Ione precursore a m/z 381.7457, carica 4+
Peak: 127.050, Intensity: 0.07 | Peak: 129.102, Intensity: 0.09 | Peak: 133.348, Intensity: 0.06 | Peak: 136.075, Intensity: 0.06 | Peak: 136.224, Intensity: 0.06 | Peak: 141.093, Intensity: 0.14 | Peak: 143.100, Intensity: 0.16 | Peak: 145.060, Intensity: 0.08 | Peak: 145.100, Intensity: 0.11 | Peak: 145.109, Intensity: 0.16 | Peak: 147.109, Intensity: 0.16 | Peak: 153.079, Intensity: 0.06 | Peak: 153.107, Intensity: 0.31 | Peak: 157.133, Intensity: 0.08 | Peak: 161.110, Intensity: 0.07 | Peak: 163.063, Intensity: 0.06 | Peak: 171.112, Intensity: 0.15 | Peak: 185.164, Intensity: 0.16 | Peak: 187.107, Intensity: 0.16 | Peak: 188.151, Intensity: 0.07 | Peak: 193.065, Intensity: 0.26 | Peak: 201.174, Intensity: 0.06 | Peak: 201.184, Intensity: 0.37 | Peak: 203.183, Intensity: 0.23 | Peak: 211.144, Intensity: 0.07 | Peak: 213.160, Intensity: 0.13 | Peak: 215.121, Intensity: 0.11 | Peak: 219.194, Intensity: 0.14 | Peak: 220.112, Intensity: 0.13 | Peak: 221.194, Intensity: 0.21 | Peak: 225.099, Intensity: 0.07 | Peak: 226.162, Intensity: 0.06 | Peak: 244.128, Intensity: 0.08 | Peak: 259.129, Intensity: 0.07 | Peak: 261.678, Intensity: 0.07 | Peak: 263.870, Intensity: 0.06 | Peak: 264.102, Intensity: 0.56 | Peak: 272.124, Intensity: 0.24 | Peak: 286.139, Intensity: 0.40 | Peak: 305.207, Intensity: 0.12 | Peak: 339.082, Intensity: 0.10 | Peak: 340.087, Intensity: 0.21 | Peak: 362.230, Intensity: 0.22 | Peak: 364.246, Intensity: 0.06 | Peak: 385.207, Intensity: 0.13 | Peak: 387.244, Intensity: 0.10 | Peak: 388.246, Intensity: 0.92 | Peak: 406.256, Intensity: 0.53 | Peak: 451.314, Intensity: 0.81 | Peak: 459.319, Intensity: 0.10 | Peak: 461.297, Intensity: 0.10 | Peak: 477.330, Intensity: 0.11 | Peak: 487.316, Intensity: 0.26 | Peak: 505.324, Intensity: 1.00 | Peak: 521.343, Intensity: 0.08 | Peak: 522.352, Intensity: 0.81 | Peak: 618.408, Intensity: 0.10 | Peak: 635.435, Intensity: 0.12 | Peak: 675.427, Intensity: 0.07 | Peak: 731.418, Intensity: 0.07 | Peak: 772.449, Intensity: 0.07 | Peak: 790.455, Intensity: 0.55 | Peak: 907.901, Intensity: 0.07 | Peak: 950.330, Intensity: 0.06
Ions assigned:
451.314: y1 +K(itraq8)
226.162: y1++
522.352: y2 +A
261.678: y2++
635.435: y3 +L
406.256: b1 +(itraq8)-T
505.324: b2 +V
618.408: b3 +L
675.427: b4 +G
790.455: b5 +D
487.316: b2-H2O
772.449: b5-H2O
477.330: a2
272.124: internal GDV
286.139: internal LGD
385.207: internal VLGD
305.207: whole tag
Proposed sequence: (itraq8)-TVLGDVLAK(itraq8), probability 99%
Modifications: an iTRAQ 8-plex tag on the N-terminus and an iTRAQ 8-plex tag on K9
Chemical formula: C55[13C]14H122N16[15N]2O19
Matched intensity: 44%
Backbone bonds with an ion: 8 of 8
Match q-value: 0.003
Neutral mass: 1522.954 Da

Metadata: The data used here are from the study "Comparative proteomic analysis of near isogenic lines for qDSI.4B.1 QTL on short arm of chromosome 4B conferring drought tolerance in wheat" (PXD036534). The sample comes from Triticum aestivum. Sample details: strain: near-isogenic line pair qDSI.4B.1-8; material: flag leaf; time: 7 days after anthesis; fraction: 8. Proteins were proteolysed with trypsin. MS/MS acquired on Q Exactive HF.